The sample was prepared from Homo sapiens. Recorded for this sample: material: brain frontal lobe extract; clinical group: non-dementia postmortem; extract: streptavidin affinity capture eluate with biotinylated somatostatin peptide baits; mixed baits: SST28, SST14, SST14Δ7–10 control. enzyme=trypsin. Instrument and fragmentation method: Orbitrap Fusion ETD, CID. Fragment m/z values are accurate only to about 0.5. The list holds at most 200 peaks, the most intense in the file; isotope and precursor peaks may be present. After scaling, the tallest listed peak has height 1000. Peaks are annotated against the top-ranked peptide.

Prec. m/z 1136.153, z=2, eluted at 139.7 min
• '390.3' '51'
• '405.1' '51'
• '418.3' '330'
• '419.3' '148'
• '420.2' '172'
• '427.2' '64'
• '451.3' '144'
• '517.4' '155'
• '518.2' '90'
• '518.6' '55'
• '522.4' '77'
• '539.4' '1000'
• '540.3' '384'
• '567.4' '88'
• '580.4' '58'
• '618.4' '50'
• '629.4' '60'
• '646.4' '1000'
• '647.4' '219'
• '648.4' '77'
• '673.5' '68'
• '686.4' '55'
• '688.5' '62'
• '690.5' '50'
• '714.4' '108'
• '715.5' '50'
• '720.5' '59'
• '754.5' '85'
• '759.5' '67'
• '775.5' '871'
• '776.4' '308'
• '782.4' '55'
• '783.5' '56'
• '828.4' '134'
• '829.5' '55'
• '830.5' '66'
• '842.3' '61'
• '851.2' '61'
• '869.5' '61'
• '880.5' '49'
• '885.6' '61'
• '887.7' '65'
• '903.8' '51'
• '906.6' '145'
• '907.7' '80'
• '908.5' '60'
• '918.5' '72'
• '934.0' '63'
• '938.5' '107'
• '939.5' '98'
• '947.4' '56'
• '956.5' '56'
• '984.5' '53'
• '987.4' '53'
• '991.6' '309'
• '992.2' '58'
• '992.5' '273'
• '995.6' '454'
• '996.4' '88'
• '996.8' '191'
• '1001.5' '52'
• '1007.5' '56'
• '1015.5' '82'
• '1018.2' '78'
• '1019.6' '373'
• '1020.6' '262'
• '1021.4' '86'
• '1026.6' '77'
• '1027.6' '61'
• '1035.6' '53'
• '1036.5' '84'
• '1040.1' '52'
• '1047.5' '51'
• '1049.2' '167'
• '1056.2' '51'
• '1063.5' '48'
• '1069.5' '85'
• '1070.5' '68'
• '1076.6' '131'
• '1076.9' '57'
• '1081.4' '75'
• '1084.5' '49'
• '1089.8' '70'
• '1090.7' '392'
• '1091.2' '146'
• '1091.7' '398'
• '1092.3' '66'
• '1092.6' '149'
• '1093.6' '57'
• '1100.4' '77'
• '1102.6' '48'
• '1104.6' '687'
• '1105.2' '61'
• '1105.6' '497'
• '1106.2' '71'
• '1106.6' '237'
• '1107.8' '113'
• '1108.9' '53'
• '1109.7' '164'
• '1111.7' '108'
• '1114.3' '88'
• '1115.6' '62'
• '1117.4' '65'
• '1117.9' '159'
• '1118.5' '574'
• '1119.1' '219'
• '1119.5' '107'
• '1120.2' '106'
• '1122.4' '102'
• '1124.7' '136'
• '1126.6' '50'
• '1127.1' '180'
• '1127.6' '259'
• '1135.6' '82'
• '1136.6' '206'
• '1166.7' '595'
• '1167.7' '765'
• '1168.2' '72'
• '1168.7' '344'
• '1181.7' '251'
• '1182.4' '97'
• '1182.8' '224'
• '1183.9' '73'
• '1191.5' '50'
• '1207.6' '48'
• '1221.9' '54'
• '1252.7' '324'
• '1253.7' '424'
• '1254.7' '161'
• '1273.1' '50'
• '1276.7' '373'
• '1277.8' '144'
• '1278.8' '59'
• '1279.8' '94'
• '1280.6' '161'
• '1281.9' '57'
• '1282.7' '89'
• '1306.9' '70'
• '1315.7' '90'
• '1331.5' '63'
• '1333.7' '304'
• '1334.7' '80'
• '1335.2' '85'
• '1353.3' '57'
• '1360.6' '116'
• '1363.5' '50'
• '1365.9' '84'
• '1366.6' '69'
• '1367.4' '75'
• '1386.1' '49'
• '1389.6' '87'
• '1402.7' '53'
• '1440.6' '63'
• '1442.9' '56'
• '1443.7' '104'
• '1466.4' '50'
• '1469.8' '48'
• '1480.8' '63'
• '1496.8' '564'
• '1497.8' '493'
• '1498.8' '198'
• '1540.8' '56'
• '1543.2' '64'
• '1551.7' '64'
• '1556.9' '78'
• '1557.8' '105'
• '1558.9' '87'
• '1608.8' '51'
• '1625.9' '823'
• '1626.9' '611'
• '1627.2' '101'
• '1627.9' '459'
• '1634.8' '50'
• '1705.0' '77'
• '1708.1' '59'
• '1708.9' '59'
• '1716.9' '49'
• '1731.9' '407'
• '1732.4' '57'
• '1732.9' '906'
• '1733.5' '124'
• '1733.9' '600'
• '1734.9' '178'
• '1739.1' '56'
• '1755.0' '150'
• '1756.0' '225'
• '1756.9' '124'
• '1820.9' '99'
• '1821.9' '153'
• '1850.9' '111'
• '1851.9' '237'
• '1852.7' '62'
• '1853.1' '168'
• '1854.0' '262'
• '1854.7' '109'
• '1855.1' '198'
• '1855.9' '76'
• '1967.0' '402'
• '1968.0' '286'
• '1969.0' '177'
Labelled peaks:
390.3 a1
418.3 b1
451.3 y1
517.4 b2
618.4 a3
646.4 b3
647.4 b3 iso1
775.5 y4
776.4 y4 iso1
906.6 b5
907.7 b5 iso1
938.5 y5
995.6 y6
1019.6 b6
1020.6 b6 iso1
1090.7 b7
1127.1 p-H2O^2
1181.7 y7
1252.7 y8
1276.7 b8
1277.8 b8 iso1
1315.7 b9-H2O
1333.7 b9
1334.7 b9 iso1
1365.9 y9
1496.8 b10
1497.8 b10 iso1
1625.9 y11
1626.9 y11 iso1
1708.1 b12
1708.9 b12 iso1
1755.0 y12
1820.9 b13
1854.0 y13
Interpretation: [iTRAQ8plex]-IVEPYIAWGYPNLK[iTRAQ8plex] (confidence 0.99)
Molecular formula: C96[13C]14H167N23[15N]2O26
Explained intensity: 31%
Bonds covered: 11 of 13
Protein's organism: Homo sapiens
Measured neutral mass: 2270.291 Da
Order not shown by the fragments: P4-Y5, P11-N12